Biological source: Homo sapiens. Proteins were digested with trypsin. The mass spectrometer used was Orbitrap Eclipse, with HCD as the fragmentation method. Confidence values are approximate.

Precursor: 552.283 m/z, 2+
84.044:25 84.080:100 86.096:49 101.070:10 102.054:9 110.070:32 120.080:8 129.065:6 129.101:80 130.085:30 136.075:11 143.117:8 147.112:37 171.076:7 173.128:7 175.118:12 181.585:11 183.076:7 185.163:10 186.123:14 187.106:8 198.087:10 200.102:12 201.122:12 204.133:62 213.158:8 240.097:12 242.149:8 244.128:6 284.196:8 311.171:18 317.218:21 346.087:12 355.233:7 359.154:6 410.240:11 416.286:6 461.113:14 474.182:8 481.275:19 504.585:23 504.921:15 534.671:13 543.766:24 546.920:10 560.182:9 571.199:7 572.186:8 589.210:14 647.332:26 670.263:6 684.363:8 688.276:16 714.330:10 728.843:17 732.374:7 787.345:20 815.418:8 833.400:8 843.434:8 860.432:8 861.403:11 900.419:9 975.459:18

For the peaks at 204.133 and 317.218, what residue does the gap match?
That is a gap of 113.085, so it matches leucine or isoleucine (L/I) (residue mass 113.084).

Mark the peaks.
{"147.112": "y1 +K", "204.133": "y2 +G", "317.218": "y3 +I", "416.286": "y4 +V", "860.432": "y8", "975.459": "y9 +D", "244.128": "b2 +KD", "359.154": "b3 +D", "474.182": "b4 +D", "589.210": "b5 +D", "688.276": "b6 +V", "787.345": "b7 +V", "900.419": "b8 +I", "129.101": "y1-H2O", "130.085": "y1-NH3", "186.123": "y2-H2O", "187.106": "y2-NH3", "571.199": "b5-H2O", "572.186": "b5-NH3", "670.263": "b6-H2O", "543.766": "parent-NH3++", "346.087": "internal DDD", "461.113": "internal DDDD", "84.080": "immonium K-NH3", "86.096": "immonium L/I"}

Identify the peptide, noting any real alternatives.
  KDDDDVVIGK | very strong

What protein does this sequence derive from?
Actin-related protein 2/3 complex subunit 2 (ARPC2, O15144), residues 170 to 179.

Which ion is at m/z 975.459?
The ion y9 accounts for m/z 975.459: the last 9 residues (DDDDVVIGK), charge 1+.

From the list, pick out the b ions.
b2, b3, b4, b5, b6, b7 and b8.